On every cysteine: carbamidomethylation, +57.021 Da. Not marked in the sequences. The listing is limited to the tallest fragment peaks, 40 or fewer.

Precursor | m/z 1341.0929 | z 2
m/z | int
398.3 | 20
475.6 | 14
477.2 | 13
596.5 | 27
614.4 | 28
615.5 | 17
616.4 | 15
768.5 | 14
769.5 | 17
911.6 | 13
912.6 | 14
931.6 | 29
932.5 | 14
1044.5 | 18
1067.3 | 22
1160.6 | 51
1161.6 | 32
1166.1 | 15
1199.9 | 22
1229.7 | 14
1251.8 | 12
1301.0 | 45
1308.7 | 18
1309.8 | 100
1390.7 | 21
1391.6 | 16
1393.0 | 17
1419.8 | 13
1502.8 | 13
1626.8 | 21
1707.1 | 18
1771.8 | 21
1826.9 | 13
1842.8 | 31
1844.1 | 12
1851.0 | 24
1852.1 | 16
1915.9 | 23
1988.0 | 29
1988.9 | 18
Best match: FHLSEPEASTQFM(+15.99)TQYYQDSQK, probability 90%
Monoisotopic mass: 2680.1751 Da
Intensity explained: 29%
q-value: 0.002
Observed mass: 2680.171 Da
Marked peaks:
ion	m/z
b3	398.3
y4	477.2
b5-H2O	596.5
b5	614.4
y6	768.5
b8	911.6
y15-H2O++	912.6
y7	931.6
y7 M+1	932.5
y9	1160.6
y9 M+1	1161.6

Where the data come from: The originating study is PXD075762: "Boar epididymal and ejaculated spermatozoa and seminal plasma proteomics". Sample from Sus scrofa domesticus. Conditions of this sample: strain: Pietrain; material: epididymal spermatozoa; health: mature fertile; fraction: gel band 14; extract: SDS extraction, SDS-PAGE in-gel tryptic digest. The protein sample was treated with trypsin for digestion. Measured on LTQ Orbitrap Velos (CID). Fragment masses are of low resolution, good to about 0.5 m/z.